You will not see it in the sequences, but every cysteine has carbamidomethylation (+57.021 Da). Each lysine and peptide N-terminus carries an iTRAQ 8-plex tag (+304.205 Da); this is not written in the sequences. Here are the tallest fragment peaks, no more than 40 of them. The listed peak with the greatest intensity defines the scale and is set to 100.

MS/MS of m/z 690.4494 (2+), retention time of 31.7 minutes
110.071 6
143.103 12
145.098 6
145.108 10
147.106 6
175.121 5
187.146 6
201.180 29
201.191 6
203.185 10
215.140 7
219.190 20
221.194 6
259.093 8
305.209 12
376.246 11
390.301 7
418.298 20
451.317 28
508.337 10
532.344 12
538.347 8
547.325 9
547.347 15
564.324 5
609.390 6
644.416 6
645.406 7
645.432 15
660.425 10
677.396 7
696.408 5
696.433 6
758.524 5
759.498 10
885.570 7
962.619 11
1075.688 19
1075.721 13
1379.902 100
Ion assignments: a1 390.301, b1 418.298, y1 451.317, y2 508.337, b2 547.347, b3 660.425, b4 759.498, y6 962.619
Candidate: IEIVLGK, probability 0.98
Elemental formula: C50[13C]14H114N14[15N]2O16; Mass error: -12.1 ppm; Backbone bonds with an ion: 6 of 6; Order taken from the database: none

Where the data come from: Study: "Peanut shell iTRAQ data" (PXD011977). Origin (species): Arachis hypogaea. For digestion, trypsin was used. The mass spectrometer was TripleTOF 5600.